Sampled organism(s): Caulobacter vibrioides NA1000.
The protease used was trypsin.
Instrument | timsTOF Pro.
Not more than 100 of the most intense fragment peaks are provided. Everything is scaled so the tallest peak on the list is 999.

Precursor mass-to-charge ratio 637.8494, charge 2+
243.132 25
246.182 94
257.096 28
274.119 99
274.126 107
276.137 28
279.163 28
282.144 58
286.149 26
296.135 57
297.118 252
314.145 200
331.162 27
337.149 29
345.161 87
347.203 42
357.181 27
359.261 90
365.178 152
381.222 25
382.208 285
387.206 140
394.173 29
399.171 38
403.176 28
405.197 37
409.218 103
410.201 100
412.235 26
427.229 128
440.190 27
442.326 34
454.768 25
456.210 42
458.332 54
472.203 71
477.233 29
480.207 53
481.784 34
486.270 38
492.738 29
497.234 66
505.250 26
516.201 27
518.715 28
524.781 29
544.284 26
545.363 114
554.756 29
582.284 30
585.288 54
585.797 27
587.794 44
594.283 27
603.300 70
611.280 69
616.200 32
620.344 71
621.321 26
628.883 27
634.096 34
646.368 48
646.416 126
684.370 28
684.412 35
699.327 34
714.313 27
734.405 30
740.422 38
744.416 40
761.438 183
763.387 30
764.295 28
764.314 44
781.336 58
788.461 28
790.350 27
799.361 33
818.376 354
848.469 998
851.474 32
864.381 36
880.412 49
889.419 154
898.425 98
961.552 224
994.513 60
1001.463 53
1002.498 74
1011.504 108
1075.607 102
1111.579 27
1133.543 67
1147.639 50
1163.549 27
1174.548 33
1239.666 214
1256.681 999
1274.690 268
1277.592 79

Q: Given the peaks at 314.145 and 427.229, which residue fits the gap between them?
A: Gap of 113.084 observed, consistent with residue mass 113.084 for leucine or isoleucine (L/I).

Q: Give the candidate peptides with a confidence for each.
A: QANISDTSVIVK (prob. 99%)

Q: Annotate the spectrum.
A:
246.18 y2 +VK
359.26 y3 +I
458.33 y4 +V
545.36 y5 +S
646.42 y6 +T
761.44 y7 +D
381.22 y7²⁺
848.47 y8 +S
961.55 y9 +I
314.15 b3 +QAN
427.23 b4 +I
744.42 y7-NH3
296.14 b3-H2O
297.12 b3-NH3
409.22 b4-H2O
410.20 b4-NH3
497.23 b5-NH3
611.28 b6-H2O
799.36 b8-H2O
898.43 b9-H2O
1011.50 b10-H2O
286.15 a3
1274.69 precursor

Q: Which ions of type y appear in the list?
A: y2, y3, y4, y5, y6, y7, y8 and y9.